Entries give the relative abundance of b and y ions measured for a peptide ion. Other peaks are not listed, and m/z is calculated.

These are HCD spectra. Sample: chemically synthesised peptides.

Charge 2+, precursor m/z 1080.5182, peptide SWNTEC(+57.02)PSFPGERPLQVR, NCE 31
175.1190; 48 y1
274.1186; 15 b2
489.2092; 8 b4
599.8382; 6 y10²⁺
612.3828; 40 y5
691.8806; 45 y12²⁺
768.4839; 24 y6
771.8959; 100 y13²⁺
886.9410; 5 y15²⁺
943.9625; 7 y16²⁺
1051.6007; 6 y9
1382.7539; 7 y12

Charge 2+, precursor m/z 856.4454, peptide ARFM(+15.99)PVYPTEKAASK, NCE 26
234.1448; 12 y2
305.1819; 31 y3
376.2191; 44 y4
504.3140; 45 y5
522.2493; 16 b4
704.3581; 66 b12²⁺
718.3705; 31 b6
739.8766; 87 b13²⁺
783.3927; 34 b14²⁺
831.4570; 42 y8
881.4338; 100 b7
1190.6416; 21 y11
1208.5769; 31 b10
1336.6719; 13 b11
1407.7090; 15 b12

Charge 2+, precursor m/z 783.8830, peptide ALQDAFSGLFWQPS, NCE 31
106.0499; 2 y1
185.1284; 2 b2
203.1026; 100 y2
313.1870; 2 b3
331.1612; 2 y3
428.2140; 4 b4
499.2511; 5 b5
517.2405; 1 y4
646.3195; 4 b6
733.3515; 1 b7
790.3730; 5 b8
903.4570; 8 b9
1050.5255; 5 b10
1236.6047; 2 b11
1364.6633; 3 b12

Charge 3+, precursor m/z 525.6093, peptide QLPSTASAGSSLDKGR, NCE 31
175.1190; 1 y1
180.6213; 1 y3²⁺
232.1404; 3 y2
242.1499; 13 b2
338.1928; 3 y6²⁺
360.2354; 14 y3
381.7089; 3 y7²⁺
410.2196; 6 y8²⁺
445.7382; 6 y9²⁺
475.2623; 8 y4
489.2542; 16 y10²⁺
524.7727; 14 y11²⁺
575.2966; 20 y12²⁺
588.3464; 4 y5
618.8126; 28 y13²⁺
667.3389; 100 y14²⁺
675.3784; 9 y6
723.8810; 1 y15²⁺
762.4105; 7 y7
819.4319; 27 y8
890.4690; 15 y9
977.5010; 19 y10
1048.5382; 8 y11
1149.5858; 4 y12
1236.6179; 4 y13

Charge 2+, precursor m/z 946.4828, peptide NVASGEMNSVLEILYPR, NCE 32
175.1190; 16 y1
214.1186; 100 b2
272.1717; 83 y2
285.1557; 48 b3
372.1878; 10 b4
435.2350; 72 y3
548.3191; 44 y4
558.2518; 14 b6
661.4032; 41 y5
689.2923; 5 b7
790.4457; 35 y6
803.3352; 4 b8
889.4613; 1 y16²⁺
890.3672; 2 b9
903.5298; 71 y7
1002.5983; 26 y8
1089.6302; 39 y9
1102.5198; 1 b11
1203.6732; 53 y10
1231.5624; 2 b12
1334.7137; 44 y11
1344.6464; 2 b13
1463.7562; 15 y12
1520.7777; 39 y13
1607.8098; 49 y14
1678.8469; 38 y15

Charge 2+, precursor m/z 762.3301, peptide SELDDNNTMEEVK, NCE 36
147.1128; 22 y1
217.0819; 100 b2
246.1812; 22 y2
330.1660; 10 b3
375.2238; 10 y3
504.2664; 16 y4
635.3069; 15 y5
736.3546; 17 y6
850.3975; 10 y7
964.4404; 12 y8
1079.4674; 12 y9
1194.4943; 30 y10
1307.5784; 7 y11

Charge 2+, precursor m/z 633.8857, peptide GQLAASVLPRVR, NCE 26
175.1190; 83 y1
186.0873; 100 b2
274.1874; 15 y2
299.1714; 73 b3
370.2085; 16 b4
441.2456; 15 b5
484.8036; 32 y9²⁺
527.3412; 67 y4
528.2776; 10 b6
541.3456; 58 y10²⁺
640.4253; 43 y5
739.4937; 31 y6
826.5258; 51 y7
897.5629; 71 y8
968.6000; 55 y9
1081.6841; 13 y10
1092.6523; 55 b11

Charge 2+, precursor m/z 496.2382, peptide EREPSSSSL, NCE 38
132.1019; 100 y1
219.1339; 90 y2
256.6268; 2 b4²⁺
286.1510; 31 b2
300.1428; 3 b5²⁺
306.1660; 2 y3
343.6588; 1 b6²⁺
415.1936; 52 b3
512.2463; 9 b4
577.2828; 1 y6
599.2784; 44 b5
686.3104; 49 b6
773.3424; 44 b7
860.3745; 32 b8

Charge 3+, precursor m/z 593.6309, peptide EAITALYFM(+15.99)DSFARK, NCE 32
147.1128; 6 y1
201.0870; 45 b2
303.2139; 9 y2
304.6794; 2 y5²⁺
314.1711; 6 b3
374.2510; 12 y3
415.2187; 2 b4
435.7105; 12 y7²⁺
486.2558; 5 b5
509.2448; 53 y8²⁺
521.3195; 11 y4
590.7764; 100 y9²⁺
608.3515; 42 y5
647.3184; 90 y10²⁺
682.8370; 73 y11²⁺
723.3784; 48 y6
733.3608; 92 y12²⁺
789.9029; 15 y13²⁺
870.4138; 46 y7
1017.4822; 62 y8
1180.5455; 38 y9
1293.6296; 8 y10